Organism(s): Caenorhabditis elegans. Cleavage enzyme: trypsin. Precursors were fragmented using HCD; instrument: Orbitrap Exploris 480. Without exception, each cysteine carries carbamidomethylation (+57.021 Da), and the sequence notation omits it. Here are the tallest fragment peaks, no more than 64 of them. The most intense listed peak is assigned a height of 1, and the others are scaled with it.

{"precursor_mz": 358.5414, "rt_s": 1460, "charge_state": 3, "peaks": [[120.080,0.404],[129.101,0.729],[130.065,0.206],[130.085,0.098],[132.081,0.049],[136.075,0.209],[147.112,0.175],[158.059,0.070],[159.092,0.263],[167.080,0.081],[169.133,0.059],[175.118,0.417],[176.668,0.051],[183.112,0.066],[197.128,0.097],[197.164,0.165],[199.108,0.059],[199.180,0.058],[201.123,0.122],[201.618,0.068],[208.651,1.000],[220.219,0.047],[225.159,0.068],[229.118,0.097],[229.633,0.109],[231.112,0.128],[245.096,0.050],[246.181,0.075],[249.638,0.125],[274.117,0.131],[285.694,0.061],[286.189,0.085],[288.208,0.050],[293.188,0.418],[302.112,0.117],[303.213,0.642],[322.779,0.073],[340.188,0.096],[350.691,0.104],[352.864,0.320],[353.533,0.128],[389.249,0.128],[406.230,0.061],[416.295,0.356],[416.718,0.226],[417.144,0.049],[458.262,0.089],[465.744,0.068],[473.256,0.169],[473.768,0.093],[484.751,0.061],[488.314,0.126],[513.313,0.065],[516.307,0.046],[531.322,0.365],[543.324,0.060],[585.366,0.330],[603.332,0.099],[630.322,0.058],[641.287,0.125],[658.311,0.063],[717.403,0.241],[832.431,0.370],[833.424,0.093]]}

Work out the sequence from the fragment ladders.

The precursor appears at m/z 358.5414 with charge 3+; its neutral mass is 1072.602 Da.

y ions read from the C-terminal end; the starting point is water plus a proton (19.018):
y1 175.118: +156.100 = R
y2 303.213: +128.095 = K
y3 416.295: +113.082 = L/I
y4 531.322: +115.027 = D
y5 717.403: +186.081 = W
y6 832.431: +115.028 = D
Delta mass, final y ion to intact peptide (MH+): 241.18 = a gap consistent with K + L/I

Combined: (241.18 Da)DWDLKR. These steps give only the mass of each gap. I and L are not distinguished.

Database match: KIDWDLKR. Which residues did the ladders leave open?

KI accounts for the 241.18 gap (calc. 241.179).
Whole peptide: calculated 1072.603 Da, measured 1072.602.

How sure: almost certain
Peak annotations:
- y1, 175.118
- y2, 303.213
- y3, 416.295
- y3^2, 208.651
- y4, 531.322
- y5, 717.403
- y6, 832.431
- y6^2, 416.718
- y7^2, 473.256
- b5, 658.311
- y2-17, 286.189
- y4-18, 513.313
- y5-17^2, 350.691
- b2-17, 225.159
- b3-17, 340.188
- b5-17, 641.287
- a5, 630.322
- precursor-17^3, 352.864
- internal ID-28, 201.123
- internal ID, 229.118
- internal DW-28, 274.117
- internal DW, 302.112
- imm. W, 159.092